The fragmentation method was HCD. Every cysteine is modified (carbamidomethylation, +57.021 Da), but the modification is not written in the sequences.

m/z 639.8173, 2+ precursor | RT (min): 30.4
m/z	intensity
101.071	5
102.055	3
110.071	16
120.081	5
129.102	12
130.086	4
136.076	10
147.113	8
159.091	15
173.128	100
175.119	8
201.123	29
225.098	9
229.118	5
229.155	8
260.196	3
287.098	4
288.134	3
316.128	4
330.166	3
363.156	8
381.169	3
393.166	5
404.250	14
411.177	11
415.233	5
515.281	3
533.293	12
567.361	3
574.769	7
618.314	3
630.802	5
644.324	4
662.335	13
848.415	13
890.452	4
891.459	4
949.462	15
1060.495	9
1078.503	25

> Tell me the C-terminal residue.
Lysine, written K.

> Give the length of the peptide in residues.
Length: 11 residues.

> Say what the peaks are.
y1 147.113, y2 260.196, y4 404.250, y5 533.293, y6 662.335, y7 848.415, y8 949.462, y9 1078.503, b2 201.123, b3 330.166, y1-H2O 129.102, y1-NH3 130.086, y5-H2O 515.281, y6-H2O 644.324, y9-H2O 1060.495, a2 173.128, precursor-H2O(2+) 630.802, int. VE 229.118, int. TW 288.134, int. WQ[Deamidated] 316.128, immonium E 102.055, immonium W 159.091

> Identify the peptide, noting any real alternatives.
  TVETWQ[Deamidated]EGSLK - 99%

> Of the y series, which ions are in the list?
y1, y2, y4, y5, y6, y7, y8 and y9.